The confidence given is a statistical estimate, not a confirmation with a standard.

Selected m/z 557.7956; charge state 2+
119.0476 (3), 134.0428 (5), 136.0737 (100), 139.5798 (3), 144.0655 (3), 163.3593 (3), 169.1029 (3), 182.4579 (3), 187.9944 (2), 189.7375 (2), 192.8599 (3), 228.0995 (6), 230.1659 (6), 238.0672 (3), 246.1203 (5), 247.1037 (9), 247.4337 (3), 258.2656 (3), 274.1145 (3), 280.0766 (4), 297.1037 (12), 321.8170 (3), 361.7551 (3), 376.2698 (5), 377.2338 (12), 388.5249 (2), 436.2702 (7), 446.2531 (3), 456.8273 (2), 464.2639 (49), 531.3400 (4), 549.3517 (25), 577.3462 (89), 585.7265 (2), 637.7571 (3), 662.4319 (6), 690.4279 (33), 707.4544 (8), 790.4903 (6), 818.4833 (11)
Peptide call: (+229.16)-FSLLQYD, probability 98%
Modified residues: a TMT 6/10/11-plex tag on the N-terminus; Calculated mass: 1113.5909 Da; Matched intensity: 80%; Cleavages seen: 6 of 6; Protein: Adenine phosphoribosyltransferase (Aprt, P08030); Location: 174-180; Taxon: Mus musculus; Observed mass: 1113.577 Da; Termini: one end was not made by the enzyme
Fragment assignments:
* 136.0737 = immonium Y
* 577.3462 = b3
* 464.2639 = b2
* 690.4279 = b4
* 549.3517 = a3
* 377.2338 = b1
* 297.1037 = y2
* 818.4833 = b5
* 436.2702 = a2
* 662.4319 = a4
* 230.1659 = intact tag
* 790.4903 = a5
* 134.0428 = y1
* 446.2531 = b2-H2O

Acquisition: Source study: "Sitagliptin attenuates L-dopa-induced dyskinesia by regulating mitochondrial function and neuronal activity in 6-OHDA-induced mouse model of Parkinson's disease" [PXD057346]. The sample was sourced from Mus musculus. Recorded for this sample: run type: fraction series; material: striatum; mixed conditions: vehicle + L-dopa and sitagliptin + L-dopa; fraction: fraction 09. Digestion: trypsin. Note that the data were acquired on Orbitrap Exploris 240 with HCD fragmentation.